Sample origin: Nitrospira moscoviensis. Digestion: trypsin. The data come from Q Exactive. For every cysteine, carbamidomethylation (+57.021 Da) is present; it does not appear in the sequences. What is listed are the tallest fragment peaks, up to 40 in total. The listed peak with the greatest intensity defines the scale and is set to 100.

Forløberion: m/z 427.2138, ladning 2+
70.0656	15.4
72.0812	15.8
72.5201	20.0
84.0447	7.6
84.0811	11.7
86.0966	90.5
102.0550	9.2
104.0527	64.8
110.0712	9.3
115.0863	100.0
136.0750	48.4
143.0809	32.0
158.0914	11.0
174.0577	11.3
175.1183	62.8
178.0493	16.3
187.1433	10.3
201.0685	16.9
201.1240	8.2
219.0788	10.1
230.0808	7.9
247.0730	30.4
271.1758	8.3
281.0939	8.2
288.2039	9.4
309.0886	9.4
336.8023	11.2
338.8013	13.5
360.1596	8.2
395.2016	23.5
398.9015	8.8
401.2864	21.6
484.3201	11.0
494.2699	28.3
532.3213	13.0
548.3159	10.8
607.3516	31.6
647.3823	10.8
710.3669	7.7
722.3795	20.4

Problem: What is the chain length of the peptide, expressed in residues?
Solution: 7 amino acid residues.

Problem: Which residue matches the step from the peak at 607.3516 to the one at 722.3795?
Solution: Between the peaks lies a gap of 115.0279, matching aspartate (D), for which the residue mass is 115.0269.

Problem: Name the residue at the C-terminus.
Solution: Arginine, R.

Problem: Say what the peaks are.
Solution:
| m/z | ion |
|---|---|
| 175.1183 | y_1 |
| 395.2016 | y_3 |
| 494.2699 | y_4 |
| 607.3516 | y_5 |
| 722.3795 | y_6 |
| 247.0730 | b_2 |
| 360.1596 | b_3 |
| 158.0914 | y_1-NH3 |
| 219.0788 | a_2 |
| 72.0812 | V immonium |
| 86.0966 | L/I immonium |
| 104.0527 | M immonium |
| 136.0750 | Y immonium |

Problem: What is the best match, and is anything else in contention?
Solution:
- MDLVGYR, 99%

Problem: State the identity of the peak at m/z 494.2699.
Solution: The m/z 494.2699 peak is y_4, meaning the last 4 residues (VGYR), charge 1+.

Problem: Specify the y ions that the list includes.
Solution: y1, y3, y4, y5 and y6.